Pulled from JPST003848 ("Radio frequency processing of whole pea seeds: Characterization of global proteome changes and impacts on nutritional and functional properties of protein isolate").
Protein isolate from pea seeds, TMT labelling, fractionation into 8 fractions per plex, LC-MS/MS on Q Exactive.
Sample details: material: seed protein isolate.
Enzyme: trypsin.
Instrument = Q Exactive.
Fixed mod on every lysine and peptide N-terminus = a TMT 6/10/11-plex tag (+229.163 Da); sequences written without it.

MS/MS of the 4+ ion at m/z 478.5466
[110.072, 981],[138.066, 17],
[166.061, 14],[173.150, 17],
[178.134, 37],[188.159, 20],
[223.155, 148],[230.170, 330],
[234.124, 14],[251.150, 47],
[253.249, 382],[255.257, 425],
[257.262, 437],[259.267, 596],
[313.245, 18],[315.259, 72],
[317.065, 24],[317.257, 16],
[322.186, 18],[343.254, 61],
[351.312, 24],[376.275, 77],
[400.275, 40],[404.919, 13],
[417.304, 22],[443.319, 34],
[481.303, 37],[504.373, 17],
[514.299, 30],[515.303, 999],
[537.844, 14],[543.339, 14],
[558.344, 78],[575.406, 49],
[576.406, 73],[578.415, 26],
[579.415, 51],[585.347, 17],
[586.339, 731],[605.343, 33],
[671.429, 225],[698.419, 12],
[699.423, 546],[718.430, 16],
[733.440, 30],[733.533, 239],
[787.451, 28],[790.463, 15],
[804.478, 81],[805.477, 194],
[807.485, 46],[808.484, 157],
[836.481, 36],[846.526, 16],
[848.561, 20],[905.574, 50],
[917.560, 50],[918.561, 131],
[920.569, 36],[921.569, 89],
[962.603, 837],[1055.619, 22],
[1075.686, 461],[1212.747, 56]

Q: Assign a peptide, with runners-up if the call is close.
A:
1. IGDALHIGGDKK (0.99)

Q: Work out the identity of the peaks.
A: 376.275: y1, 733.533: y2, 848.561: y3, 905.574: y4, 962.603: y5, 1075.686: y6, 1212.747: y7, 404.919: y7^3, 343.254: b1, 400.275: b2, 515.303: b3, 586.339: b4, 699.423: b5, 836.481: b6, 315.259: a1, 558.344: a4, 671.429: a5, 808.484: a6, 223.155: int LH-28, 251.150: int LH, 322.186: int ALH, 110.072: Imm-H, 230.170: tag ion